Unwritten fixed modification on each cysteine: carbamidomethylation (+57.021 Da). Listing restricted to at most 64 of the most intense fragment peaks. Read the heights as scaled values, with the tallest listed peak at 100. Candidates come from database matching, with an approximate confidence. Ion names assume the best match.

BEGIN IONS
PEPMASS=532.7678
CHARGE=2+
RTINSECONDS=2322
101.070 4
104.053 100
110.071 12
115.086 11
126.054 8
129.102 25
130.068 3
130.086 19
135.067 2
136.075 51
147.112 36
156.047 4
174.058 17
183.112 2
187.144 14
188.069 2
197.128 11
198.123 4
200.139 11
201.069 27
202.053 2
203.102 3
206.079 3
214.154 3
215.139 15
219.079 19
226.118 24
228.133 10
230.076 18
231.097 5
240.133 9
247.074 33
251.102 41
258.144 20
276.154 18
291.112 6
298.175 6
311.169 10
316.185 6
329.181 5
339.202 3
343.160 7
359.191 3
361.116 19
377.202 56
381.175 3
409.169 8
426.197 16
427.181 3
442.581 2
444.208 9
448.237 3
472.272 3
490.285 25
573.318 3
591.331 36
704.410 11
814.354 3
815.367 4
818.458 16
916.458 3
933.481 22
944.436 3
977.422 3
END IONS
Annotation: y1 = 147.112; y2 = 276.154; y3 = 377.202; y4 = 490.285; y5 = 591.331; y6 = 704.410; y7 = 818.458; y8 = 933.481; b2 = 247.074; b3 = 361.116; y1-H2O = 129.102; y1-NH3 = 130.086; y2-H2O = 258.144; y3-H2O = 359.191; y4-H2O = 472.272; y5-H2O = 573.318; y8-NH3 = 916.458; a2 = 219.079; internal LT-CO = 187.144; internal LT-H2O = 197.128; internal NL-CO = 200.139; internal TE-CO = 203.102; internal LT = 215.139; internal NL = 228.133; internal DN = 230.076; internal TE = 231.097; internal TIT-H2O = 298.175; internal NLT-H2O = 311.169; internal TIT = 316.185; internal NLT = 329.181; internal DNL = 343.160; internal DNLT = 444.208; immonium M = 104.053
Best match: MDNLTITEK (confident, 99%)
Chemical formula: C44H77N11O17S; Calculated monoisotopic mass: 1063.5220 Da; From protein: Anti-sigma factor antagonist (HMPREF9195_01704, A0AA87NPH5); Measured neutral mass: 1063.521 Da; Order not shown by the fragments: none

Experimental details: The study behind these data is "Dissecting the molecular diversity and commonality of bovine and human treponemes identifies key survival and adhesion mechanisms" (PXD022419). Sample details: material: cell pellet. Proteolysis: trypsin. Source instrument: Q Exactive.